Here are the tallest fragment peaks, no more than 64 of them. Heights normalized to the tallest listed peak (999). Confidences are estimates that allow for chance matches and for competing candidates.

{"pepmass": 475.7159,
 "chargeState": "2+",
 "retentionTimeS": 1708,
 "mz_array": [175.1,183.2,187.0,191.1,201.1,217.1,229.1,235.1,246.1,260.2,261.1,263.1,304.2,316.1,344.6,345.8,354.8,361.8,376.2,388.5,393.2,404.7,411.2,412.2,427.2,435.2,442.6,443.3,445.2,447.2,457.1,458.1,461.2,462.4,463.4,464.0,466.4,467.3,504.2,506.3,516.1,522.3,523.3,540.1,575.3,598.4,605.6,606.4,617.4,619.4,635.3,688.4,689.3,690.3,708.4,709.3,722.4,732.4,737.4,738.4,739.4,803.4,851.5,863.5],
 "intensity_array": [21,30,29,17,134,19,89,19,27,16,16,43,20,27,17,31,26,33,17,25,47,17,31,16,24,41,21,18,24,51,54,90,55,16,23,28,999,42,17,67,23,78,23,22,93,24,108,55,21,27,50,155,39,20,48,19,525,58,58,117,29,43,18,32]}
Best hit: DISEAMER, 0.99
Mods: none
Molecular formula: C37H63N11O16S
Backbone bonds with an ion: 6 of 7
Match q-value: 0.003
Neutral mass: 949.417 Da
Annotated peaks: [(466.4, "prec-H2O++"), (722.4, "y6"), (201.1, "a2"), (229.1, "b2"), (506.3, "y4"), (635.3, "y5"), (435.2, "y3"), (316.1, "b3"), (427.2, "b4-H2O"), (445.2, "b4"), (175.1, "y1"), (304.2, "y2")]

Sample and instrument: The sample: run type: fraction series; organism: Methanosaeta and Candidatus Velamenicoccus archaeovorus (enrichment culture); material: cells; medium: methanogenic medium with limonene as carbon source; extract: 10 000 S pellet (10kS cells); fraction: gel slice 04. The proteins had been digested by trypsin. Spectra from LTQ Orbitrap Velos, fragmentation method CID. Low-resolution MS/MS; allow 0.5 m/z on fragment masses.